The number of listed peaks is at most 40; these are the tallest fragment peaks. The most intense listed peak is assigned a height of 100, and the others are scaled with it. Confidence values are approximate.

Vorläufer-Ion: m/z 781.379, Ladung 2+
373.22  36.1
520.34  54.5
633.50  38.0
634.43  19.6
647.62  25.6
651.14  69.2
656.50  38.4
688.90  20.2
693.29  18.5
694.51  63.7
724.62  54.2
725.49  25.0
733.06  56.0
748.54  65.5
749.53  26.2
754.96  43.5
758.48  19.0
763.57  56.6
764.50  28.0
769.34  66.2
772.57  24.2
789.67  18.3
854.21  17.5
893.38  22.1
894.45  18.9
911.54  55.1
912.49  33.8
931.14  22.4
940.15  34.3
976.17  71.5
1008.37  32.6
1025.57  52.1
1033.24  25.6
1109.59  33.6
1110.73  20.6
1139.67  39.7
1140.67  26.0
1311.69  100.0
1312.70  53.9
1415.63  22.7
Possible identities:
#1 SYGDNNYDLFLIK: 0.99
Mods: none | Chemical formula: C72H104N16O23 | Calculated monoisotopic mass: 1560.7460 Da | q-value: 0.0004 | Observed mass: 1560.743 Da
Fragment annotation:
y11 1311.69
b6 651.14
y6 748.54
y7 911.54
y4 520.34
y11 13C 1312.70
y8 1025.57
y9 1139.67
y11^2 656.50
y5 633.50
y3 373.22
y7 13C 912.49
y6 13C 749.53
y9 13C 1140.67
y11-H2O^2 647.62
p-H2O^2 772.57
b12 1415.63
y7-H2O 893.38
y5 13C 634.43

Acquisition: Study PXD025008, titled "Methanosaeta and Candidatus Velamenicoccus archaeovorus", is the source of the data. Conditions of this sample: run type: fraction series; organism: Methanosaeta and Candidatus Velamenicoccus archaeovorus (enrichment culture); material: cells; medium: methanogenic medium with limonene as carbon source; fraction: gel slice 01. Digest: trypsin. MS instrument: LTQ Orbitrap Velos | fragmentation: CID. Low-resolution MS/MS; allow 0.5 m/z on fragment masses.